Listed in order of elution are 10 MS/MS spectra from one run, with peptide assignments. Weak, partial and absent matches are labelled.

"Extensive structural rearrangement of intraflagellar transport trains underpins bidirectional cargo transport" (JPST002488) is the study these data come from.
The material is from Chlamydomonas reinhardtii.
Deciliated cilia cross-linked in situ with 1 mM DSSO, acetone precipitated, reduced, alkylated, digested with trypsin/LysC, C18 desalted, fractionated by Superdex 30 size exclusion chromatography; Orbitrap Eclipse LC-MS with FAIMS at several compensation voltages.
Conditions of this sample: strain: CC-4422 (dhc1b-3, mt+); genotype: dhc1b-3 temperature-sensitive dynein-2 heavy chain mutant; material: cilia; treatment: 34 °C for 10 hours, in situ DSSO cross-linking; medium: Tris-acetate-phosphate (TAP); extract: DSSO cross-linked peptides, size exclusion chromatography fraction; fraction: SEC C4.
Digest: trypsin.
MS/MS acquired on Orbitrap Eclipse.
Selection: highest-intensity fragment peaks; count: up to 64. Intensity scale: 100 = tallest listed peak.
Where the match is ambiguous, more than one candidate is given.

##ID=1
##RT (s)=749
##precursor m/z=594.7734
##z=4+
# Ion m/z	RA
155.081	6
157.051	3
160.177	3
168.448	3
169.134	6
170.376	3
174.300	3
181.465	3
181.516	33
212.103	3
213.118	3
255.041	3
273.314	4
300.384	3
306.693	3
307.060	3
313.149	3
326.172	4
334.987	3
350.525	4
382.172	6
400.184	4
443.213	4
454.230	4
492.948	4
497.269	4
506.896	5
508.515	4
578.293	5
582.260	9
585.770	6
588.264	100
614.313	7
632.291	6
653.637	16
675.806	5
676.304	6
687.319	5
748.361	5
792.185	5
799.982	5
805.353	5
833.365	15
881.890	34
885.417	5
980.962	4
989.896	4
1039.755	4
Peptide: AASSTPVPGGGGSSSGAYHGHGGAGHR (90%)
Share of listed intensity explained: 57%
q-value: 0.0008
From protein: Mitogen-activated protein kinase (CHLRE_13g607300v5, A0A2K3D1L5)
Annotated peaks: y20 3+ 588.264 | y20 2+ 881.890 | y22 3+ 653.637 | y19 2+ 833.365 | b7 614.313 | y14 2+ isotope 676.304 | internal PG 155.081 | y13 2+ 632.291 | y9 885.417 | y8 748.361 | y14 2+ 675.806 | y23 3+ 687.319 | y9 2+ 443.213 | b5-H2O 400.184 | b3-H2O 212.103

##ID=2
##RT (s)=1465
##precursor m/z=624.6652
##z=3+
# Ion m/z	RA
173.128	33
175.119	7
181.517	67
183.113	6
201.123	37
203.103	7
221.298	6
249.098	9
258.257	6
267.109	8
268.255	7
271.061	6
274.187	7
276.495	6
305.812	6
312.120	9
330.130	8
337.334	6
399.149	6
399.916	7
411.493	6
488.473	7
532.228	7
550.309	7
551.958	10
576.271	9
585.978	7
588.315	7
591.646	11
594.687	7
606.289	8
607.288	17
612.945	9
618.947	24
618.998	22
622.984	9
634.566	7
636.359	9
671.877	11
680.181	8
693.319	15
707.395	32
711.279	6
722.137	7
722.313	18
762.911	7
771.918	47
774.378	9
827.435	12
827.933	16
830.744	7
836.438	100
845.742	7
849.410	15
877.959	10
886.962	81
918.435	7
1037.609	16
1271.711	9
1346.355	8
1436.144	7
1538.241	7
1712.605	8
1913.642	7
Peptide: VTEEAAYAIKEHNVGIK (90%)
Share of listed intensity explained: 51%
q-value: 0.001
From protein: Isocitrate dehydrogenase [NADP] (CHLRE_04g214500v5, A0A2K3DTT8)
Annotated peaks: y15 2+ 836.438 | y16 2+ 886.962 | y14 2+ 771.918 | b2 201.123 | a2 173.128 | y13 2+ 707.395 | y9 1037.609 | y15-H2O 2+ isotope 827.933 | y15-H2O 2+ 827.435 | y16 3+ 591.646 | y12 2+ 671.877 | y16-H2O 2+ 877.959 | internal EH-H2O 249.098 | y11 1271.711 | internal EEA-H2O 312.120 | y11 2+ 636.359 | internal EH 267.109 | internal EEA 330.130 | y14-H2O 2+ 762.911 | b2-H2O 183.113

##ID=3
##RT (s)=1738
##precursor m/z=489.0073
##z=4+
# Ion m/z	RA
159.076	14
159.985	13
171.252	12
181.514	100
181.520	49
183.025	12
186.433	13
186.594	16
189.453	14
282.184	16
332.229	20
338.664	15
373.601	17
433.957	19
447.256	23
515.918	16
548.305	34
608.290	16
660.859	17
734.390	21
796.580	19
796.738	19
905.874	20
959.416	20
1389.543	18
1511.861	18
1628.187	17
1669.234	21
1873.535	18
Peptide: TGQTVFVHYTGTLTDGKK (60%)
Annotated peaks: y5 548.305 | y4 447.256 | y3 332.229 | b2 159.076

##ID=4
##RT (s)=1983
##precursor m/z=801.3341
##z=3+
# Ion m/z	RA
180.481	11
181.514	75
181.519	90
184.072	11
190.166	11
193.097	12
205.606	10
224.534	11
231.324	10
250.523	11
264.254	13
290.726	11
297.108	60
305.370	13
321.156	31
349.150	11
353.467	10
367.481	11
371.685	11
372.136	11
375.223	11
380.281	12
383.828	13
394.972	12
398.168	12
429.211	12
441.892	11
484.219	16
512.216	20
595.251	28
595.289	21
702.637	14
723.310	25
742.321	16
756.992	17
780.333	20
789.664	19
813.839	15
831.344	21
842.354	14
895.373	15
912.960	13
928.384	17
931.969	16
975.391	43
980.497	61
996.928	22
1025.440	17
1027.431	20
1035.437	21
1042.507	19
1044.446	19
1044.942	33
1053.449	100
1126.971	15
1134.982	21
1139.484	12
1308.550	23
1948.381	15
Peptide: GSGFYTGAGPAGDTSTGGGHAANGGYD (90%)
Share of listed intensity explained: 41%
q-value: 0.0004
Annotated peaks: b25 2+ 1053.449 | y2 297.108 | y11 975.391 | b25-NH3 2+ 1044.942 | a4 321.156 | b6-H2O 595.251 | b8-H2O 723.310 | b15-H2O 1308.550 | y19 2+ 831.344 | b26 2+ 1134.982 | b9-H2O 780.333 | b5 512.216 | y23 2+ 1027.431 | b25-H2O 2+ 1044.446 | a5 484.219 | y21 2+ 895.373 | b3-H2O 184.072 | b4 349.150

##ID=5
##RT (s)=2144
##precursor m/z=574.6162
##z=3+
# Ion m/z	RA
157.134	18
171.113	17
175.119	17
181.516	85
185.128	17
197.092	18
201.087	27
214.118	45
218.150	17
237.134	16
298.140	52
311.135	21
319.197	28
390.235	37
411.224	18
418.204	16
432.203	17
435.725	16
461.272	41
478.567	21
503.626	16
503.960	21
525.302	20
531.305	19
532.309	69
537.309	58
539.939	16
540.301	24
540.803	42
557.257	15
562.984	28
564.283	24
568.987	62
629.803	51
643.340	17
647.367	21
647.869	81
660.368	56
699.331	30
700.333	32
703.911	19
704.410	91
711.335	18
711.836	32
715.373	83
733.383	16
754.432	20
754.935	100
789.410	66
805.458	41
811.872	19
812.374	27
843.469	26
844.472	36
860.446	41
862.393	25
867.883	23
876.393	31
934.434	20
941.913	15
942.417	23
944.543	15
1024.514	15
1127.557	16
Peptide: AAALDEQYAEQAAATAK (99%)
Share of listed intensity explained: 23%
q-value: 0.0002
From protein: Uncharacterized protein (CHLRE_14g631650v5, A0A2K3CYS3)
Annotated peaks: y6 532.309 | y8 789.410 | y7 660.368 | b3 214.118 | y9 860.446 | y5 461.272 | y4 390.235 | b7 699.331 | y3 319.197 | b8 862.393 | y7-NH3 643.340 | y2 218.150

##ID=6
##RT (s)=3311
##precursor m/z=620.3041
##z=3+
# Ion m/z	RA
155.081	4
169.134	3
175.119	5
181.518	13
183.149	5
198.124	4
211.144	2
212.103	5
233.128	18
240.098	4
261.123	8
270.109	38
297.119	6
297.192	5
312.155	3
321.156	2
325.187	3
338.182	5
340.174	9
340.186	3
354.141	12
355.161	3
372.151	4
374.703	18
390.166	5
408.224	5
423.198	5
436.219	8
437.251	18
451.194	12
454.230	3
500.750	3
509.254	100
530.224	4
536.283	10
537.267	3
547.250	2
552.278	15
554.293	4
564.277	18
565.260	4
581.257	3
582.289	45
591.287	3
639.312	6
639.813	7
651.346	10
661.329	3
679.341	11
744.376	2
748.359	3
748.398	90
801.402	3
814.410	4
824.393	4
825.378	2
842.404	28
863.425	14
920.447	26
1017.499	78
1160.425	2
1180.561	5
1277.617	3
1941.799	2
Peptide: EQGGPLPYPGDPVDVYR (99%)
Share of listed intensity explained: 88%
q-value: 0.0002
From protein: RIB72 protein (CHLRE_02g091700v5, Q8LKK4)
Annotated peaks: y9 2+ 509.254 | y6 748.398 | y9 1017.499 | b6 582.289 | internal PGD 270.109 | b8 842.404 | y8 920.447 | internal PY-CO 233.128 | y6 2+ 374.703 | b6-H2O 564.277 | y3 437.251 | y4 552.278 | y7 863.425 | b4-H2O 354.141 | b5-H2O 451.194 | b7 679.341 | y5 651.346 | internal PY 261.123 | y11 2+ isotope 639.813 | y11 2+ 639.312 | b3-H2O 297.119 | y10 1180.561 | internal GGP 212.103 | y2 338.182 | internal PL-CO 183.149 | y1 175.119 | a6 554.293 | internal PYPGD 530.224 | b8-H2O 824.393 | b6-NH3 565.260 | b4 372.151 | b2-H2O 240.098 | a8 814.410 | internal GP 155.081 | internal DPV 312.155 | y11 1277.617 | internal PGDPVD 581.257 | internal GGPL 325.187 | y15 2+ 801.402 | b7-H2O 661.329 | internal PL 211.144 | b8-NH3 825.378 | y13 2+ 744.376 | y2-NH3 321.156

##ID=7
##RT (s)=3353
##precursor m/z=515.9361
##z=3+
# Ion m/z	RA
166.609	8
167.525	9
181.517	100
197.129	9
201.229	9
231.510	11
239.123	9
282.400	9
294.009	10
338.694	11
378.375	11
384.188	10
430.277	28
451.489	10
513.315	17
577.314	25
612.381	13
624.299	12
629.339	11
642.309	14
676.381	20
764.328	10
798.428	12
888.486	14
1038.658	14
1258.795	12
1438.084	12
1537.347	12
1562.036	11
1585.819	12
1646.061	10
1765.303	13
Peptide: EAEAQLEVVM[Oxidation]AALR (90%)
Share of listed intensity explained: 29%
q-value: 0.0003
Annotated peaks: y4 430.277 | y5 577.314 | y6 676.381 | y5-CH4SO 513.315 | b6 642.309 | y6-CH4SO 612.381 | b6-H2O 624.299 | y6 2+ 338.694

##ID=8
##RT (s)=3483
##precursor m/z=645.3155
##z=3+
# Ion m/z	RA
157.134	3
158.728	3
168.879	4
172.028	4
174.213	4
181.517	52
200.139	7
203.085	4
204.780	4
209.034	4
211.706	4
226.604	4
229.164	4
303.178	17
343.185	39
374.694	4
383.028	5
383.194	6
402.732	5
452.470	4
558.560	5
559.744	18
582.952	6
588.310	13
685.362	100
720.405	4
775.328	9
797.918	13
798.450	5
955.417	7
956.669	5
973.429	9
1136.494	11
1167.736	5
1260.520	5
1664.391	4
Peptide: MAIQDDTPTYLPGLDQR (90%)
Share of listed intensity explained: 55%
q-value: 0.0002
Annotated peaks: y6 685.362 | y6 2+ 343.185 | y2 303.178 | y5 588.310 | b10 1136.494 | b7 775.328 | b9 973.429 | b9-H2O 955.417 | internal PGLD 383.194 | y7 798.450 | b2 203.085

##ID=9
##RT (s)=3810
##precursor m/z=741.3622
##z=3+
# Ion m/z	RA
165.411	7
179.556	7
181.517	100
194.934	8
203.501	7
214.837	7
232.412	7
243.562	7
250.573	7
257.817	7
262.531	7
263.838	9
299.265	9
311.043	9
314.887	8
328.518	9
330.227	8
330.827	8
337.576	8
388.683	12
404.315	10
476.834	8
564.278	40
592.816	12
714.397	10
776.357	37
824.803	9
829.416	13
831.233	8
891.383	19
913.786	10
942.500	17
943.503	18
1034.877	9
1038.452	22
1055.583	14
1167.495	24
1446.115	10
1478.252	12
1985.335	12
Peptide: SNRELQTLLEFDPDPEYR (90%)
Share of listed intensity explained: 40%
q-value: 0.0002
From protein: Uncharacterized protein (CHLRE_12g535450v5, A0A2K3D543)
Annotated peaks: y4 564.278 | y6 776.357 | y9 1167.495 | y8 1038.452 | y7 891.383 | b8 isotope 943.503 | b8 942.500 | b9 1055.583 | b7 829.416 | y6 2+ 388.683 | b10 2+ 592.816

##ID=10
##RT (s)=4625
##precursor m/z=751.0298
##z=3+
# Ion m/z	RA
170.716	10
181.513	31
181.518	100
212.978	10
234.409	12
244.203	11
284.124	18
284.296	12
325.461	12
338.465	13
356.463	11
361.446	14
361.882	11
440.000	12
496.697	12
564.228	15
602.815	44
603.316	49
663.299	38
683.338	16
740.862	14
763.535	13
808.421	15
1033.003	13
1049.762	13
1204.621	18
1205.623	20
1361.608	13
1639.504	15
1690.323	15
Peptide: DAPYSSEVPTPDALDFIQASK (60%)
Annotated peaks: y11 2+ isotope 603.316 | y11 2+ 602.815 | y11 isotope 1205.623 | b3 284.124 | y11 1204.621 | y7 808.421 | y19 2+ 1033.003